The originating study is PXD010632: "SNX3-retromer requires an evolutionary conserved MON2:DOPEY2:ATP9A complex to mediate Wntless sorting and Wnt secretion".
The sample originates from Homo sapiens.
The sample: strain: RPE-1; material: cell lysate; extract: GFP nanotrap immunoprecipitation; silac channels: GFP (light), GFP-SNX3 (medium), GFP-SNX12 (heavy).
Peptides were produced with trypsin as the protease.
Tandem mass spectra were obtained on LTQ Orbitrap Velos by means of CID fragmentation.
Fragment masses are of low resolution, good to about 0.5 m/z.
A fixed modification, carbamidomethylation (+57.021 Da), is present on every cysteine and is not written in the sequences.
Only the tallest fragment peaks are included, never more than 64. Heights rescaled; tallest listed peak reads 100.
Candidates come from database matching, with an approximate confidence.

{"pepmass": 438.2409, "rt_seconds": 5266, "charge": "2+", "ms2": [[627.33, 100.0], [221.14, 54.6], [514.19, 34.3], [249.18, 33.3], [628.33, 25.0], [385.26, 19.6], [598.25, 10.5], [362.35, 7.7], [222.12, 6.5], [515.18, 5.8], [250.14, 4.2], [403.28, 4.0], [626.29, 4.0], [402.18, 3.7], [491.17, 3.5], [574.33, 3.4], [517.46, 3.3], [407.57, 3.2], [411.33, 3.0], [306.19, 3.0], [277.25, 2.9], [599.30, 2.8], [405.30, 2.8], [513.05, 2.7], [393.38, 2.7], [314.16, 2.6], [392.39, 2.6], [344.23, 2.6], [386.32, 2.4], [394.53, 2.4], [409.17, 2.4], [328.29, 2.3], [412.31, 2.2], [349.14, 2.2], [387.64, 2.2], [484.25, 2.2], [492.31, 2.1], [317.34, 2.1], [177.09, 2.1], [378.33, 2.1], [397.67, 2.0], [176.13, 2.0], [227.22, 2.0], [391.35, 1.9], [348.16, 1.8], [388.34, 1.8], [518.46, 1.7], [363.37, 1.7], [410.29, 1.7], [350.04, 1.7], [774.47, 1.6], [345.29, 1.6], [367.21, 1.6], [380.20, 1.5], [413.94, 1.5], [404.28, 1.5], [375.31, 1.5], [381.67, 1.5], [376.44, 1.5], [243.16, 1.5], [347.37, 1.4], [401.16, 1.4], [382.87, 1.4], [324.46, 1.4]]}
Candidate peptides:
#1 TFLEGFR(+6.02), near certain
Molecular formula: C35[13C]6H60N10O11
Precursor error: +3.2 ppm
Share of listed intensity explained: 70%
Bond coverage: 4 of 6
Measured neutral mass: 874.467 Da
Residues whose order the peaks leave open: T1-F2, F6-R7
Ion assignments:
221.14 → a2+
249.18 → b2+
328.29 → y2+
344.23 → b3-H2O+
362.35 → b3+
363.37 → b3+ isotope
385.26 → y3+
386.32 → y3+ isotope
491.17 → b4+
514.19 → y4+
515.18 → y4+ isotope
627.33 → y5+
628.33 → y5+ isotope